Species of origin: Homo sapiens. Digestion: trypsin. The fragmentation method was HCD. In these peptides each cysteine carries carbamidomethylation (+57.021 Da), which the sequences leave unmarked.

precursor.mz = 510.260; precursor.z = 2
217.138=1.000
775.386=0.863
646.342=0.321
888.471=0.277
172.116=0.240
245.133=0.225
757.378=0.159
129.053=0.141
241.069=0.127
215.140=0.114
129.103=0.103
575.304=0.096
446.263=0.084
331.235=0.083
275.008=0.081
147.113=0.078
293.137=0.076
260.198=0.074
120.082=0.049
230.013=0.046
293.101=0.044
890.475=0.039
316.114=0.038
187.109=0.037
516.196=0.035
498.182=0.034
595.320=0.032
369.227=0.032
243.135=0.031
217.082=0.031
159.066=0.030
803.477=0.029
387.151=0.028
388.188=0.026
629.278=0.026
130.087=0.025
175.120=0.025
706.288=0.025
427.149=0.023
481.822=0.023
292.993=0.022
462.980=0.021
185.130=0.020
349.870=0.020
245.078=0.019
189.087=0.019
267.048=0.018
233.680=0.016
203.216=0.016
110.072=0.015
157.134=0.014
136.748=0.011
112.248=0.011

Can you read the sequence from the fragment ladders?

The precursor at m/z 510.260, charge 2+, has a neutral mass of 1018.505 Da.

For the y series, read from the C-terminus and start from water plus a proton (19.018):
y1 147.113: +128.095 = K
y2 260.198: +113.085 = L/I
y3 331.235: +71.037 = A
y4 446.263: +115.028 = maybe D
y5 575.304: +129.041 = E
y6 646.342: +71.038 = A
y7 775.386: +129.044 = E
y8 888.471: +113.085 = L/I
Between the last y ion and the whole peptide (MH+): 131.04 = M

The steps fix MLEAE<115.028>ALK, where a mass stands for residues that they leave open. Read L as L or I.

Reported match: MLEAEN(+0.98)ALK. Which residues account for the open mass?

Gap 115.028 -> N(+0.98) (115.027)
Peptide mass: 1018.500 Da (calculated).

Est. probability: 99%
Peak identities: 129.103 is y1-H2O, 130.087 is y1-NH3, 147.113 is y1, 157.134 is int(AL-CO), 185.130 is int(AL), 215.140 is int(LE-CO), 217.082 is int(EN(+0.98)-CO), 217.138 is a2, 243.135 is int(LE), 245.078 is int(EN(+0.98)), 245.133 is b2, 260.198 is y2, 316.114 is int(AEN(+0.98)), 331.235 is y3, 387.151 is int(AEN(+0.98)A), 446.263 is y4, 575.304 is y5, 646.342 is y6, 757.378 is y7-H2O, 775.386 is y7, 888.471 is y8